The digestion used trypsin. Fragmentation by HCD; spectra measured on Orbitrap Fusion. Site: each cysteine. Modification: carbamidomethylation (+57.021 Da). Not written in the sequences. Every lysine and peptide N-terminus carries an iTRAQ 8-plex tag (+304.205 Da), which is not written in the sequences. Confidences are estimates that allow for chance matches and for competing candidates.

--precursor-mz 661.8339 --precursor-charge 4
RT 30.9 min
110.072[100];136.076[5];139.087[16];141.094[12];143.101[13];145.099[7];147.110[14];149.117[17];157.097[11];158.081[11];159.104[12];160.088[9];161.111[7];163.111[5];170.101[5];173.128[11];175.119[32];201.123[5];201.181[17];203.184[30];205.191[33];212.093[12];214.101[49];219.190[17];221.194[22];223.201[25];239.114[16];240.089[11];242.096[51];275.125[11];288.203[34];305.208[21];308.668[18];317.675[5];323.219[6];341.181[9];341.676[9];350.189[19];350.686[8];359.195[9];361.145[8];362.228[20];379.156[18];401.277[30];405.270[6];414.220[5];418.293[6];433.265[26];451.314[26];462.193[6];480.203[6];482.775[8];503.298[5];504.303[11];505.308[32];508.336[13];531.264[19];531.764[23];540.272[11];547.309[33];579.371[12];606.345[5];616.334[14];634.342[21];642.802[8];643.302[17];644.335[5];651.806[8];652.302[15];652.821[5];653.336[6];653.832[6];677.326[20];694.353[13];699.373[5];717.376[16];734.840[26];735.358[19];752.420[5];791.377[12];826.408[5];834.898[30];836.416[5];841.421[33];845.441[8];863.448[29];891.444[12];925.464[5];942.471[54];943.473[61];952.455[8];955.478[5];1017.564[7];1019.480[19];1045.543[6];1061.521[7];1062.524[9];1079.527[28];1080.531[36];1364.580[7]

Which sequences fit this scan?
GANSTQLSIDNCDRNDAGK
Conf.: 0.99

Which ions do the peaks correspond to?
- 362.228: b1
- 405.270: a2
- 433.265: b2
- 451.314: y1
- 482.775: y6^2+
- 508.336: y2
- 531.764: y7-NH3^2+
- 547.309: b3
- 579.371: y3
- 606.345: a4
- 616.334: b4-H2O
- 634.342: b4
- 677.326: y9^2+
- 717.376: b5-H2O
- 734.840: y10^2+
- 791.377: y11^2+
- 834.898: y12^2+
- 845.441: b6-H2O
- 863.448: b6
- 891.444: y13^2+
- 955.478: y14^2+
- 1045.543: b8-H2O
- 1062.524: y7-NH3

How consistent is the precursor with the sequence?
Calculation gives m/z 661.8356, hence an error of -2.5 ppm.

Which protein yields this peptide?
Titin (A0A480SN35), residues 18849 to 18867; the same sequence is also encoded elsewhere (other genes: 19).